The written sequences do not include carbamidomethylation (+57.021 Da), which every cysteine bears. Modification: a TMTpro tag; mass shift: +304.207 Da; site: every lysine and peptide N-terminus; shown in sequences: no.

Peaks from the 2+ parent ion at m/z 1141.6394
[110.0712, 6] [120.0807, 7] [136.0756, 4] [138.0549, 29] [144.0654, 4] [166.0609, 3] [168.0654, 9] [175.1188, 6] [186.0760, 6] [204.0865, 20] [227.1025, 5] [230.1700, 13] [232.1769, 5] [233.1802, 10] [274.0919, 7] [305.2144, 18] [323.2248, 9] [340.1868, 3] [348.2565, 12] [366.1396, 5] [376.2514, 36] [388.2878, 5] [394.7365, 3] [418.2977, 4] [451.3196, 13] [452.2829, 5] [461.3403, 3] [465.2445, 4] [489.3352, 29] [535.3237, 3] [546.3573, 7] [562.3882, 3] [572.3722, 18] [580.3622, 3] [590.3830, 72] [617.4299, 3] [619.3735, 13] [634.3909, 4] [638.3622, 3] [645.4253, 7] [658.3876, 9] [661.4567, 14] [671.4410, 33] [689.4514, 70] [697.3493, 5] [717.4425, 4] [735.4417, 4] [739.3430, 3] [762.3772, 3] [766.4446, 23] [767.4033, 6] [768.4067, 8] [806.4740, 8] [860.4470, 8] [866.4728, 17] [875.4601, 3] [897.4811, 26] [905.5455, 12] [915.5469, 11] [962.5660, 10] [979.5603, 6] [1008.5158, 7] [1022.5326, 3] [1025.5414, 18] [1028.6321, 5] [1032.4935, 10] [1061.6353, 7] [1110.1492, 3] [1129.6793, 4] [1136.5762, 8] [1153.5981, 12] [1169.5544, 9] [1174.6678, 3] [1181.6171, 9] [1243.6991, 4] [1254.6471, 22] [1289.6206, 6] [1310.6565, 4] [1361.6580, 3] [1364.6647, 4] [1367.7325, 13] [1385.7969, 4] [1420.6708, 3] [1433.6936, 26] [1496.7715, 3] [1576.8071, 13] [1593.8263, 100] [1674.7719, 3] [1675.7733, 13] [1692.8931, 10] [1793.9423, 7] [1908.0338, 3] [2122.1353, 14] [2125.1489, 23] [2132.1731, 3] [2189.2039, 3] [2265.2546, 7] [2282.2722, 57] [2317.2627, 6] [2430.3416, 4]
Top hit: ALTVPELTQQMFD[-18.0106]AK - 90%
Monoisotopic mass: 2281.2637 Da | Precursor mass error: +0.2 ppm | Bond coverage: 13 of 14 | Measured neutral mass: 2281.264 Da
Explained peaks: 1593.8263 [y11], 590.3830 [b3], 689.4514 [b4], 2282.2722 [precursor], 376.2514 [b1], 671.4410 [b4-H2O], 489.3352 [b2], 897.4811 [y5], 766.4446 [y4], 1254.6471 [y8], 1025.5414 [y6], 305.2144 [cleaved tag], 572.3722 [b3-H2O], 661.4567 [a4], 451.3196 [y1], 619.3735 [y3], 1576.8071 [y11-NH3], 1367.7325 [y9], 1153.5981 [y7], 348.2565 [a1], 915.5469 [b6], 1692.8931 [y12], 1136.5762 [y7-NH3], 1008.5158 [y6-NH3], 1793.9423 [y13], 120.0807 [Imm-F], 1028.6321 [b7], 227.1025 [internal PE], 697.3493 [internal PELTQQ], 1129.6793 [b8], 1385.7969 [b10], 1496.7715 [y10], 461.3403 [a2], 340.1868 [internal PEL], 562.3882 [a3]

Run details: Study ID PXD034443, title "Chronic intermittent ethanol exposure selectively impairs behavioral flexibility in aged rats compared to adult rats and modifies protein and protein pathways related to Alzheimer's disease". Source organism: Rattus norvegicus. Recorded for this sample: material: hippocampus; time: aged (70 weeks old at start); tmt mix: ethanol gavage and water gavage rats; fraction: 19. The proteins underwent trypsin digestion. The spectra were recorded on Q Exactive HF.